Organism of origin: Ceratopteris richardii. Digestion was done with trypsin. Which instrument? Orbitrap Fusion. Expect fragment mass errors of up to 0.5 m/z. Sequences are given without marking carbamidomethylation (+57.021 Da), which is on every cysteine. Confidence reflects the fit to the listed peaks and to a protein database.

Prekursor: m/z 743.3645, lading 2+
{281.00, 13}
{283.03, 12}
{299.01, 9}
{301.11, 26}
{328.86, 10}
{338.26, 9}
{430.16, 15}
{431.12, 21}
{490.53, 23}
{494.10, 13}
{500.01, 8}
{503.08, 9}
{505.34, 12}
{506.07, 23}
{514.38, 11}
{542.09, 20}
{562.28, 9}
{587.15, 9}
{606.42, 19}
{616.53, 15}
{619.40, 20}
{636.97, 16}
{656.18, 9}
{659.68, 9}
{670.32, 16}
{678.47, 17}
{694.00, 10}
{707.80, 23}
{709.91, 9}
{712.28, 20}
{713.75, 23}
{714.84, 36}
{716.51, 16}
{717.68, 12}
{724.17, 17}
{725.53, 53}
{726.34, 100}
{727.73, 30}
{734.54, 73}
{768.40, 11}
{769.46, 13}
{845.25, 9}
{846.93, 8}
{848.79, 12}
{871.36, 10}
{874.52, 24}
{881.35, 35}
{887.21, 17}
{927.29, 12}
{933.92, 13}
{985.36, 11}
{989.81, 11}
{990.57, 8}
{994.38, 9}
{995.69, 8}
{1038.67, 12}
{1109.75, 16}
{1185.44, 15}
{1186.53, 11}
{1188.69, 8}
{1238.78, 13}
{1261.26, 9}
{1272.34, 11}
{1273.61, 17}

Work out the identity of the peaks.
490.53 -> y4, 619.40 -> y5, 881.35 -> y7, 1109.75 -> y9, 636.97 -> y10++, 694.00 -> y11++, 768.40 -> b6, 1238.78 -> b10, 734.54 -> precursor-H2O++

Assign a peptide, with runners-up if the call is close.
1. VNYDLYVENQTK [99%]

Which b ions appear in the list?
b6 and b10.

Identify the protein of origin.
Light-independent protochlorophyllide reductase subunit B (chlB, A0A097A033), residues 275 to 286; the same sequence is also encoded elsewhere (other genes: 6).